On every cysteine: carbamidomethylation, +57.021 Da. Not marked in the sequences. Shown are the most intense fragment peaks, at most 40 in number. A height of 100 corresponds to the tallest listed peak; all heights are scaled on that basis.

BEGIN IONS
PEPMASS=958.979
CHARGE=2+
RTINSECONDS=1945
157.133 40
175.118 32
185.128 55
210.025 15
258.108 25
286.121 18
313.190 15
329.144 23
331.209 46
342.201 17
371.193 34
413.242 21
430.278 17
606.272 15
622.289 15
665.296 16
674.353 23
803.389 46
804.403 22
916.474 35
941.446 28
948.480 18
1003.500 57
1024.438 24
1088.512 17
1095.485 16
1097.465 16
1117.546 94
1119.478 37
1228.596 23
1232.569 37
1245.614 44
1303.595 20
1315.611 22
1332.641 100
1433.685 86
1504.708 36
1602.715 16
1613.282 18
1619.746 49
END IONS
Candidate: ALIDATSQNSLEDEVGVR (0.99)
Modifications: none | Chemical formula: C79H133N23O32 | Calculated monoisotopic mass: 1915.9487 Da | Explained intensity: 67% | Bonds covered: 14 of 17 | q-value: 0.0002 | Neutral mass: 1915.943 Da
Assignments: {"175.118": "y1", "331.209": "y3", "430.278": "y4", "674.353": "y6", "803.389": "y7", "916.474": "y8", "1003.500": "y9", "1117.546": "y10", "1245.614": "y11", "1332.641": "y12", "1433.685": "y13", "1504.708": "y14", "1619.746": "y15", "185.128": "b2", "413.242": "b4", "1228.596": "y11-NH3", "1315.611": "y12-NH3", "1602.715": "y15-NH3", "157.133": "a2", "342.201": "internal LID"}

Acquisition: The sample originates from Nicotiana benthamiana. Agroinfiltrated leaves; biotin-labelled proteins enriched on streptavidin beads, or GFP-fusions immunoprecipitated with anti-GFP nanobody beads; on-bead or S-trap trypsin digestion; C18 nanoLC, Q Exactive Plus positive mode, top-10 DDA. Conditions of this sample: material: leaf; treatment: biotin labelling; time: 2 h; extract: streptavidin enrichment of biotinylated proteins. The proteins were cleaved with trypsin. The technique used to fragment the peptides was HCD.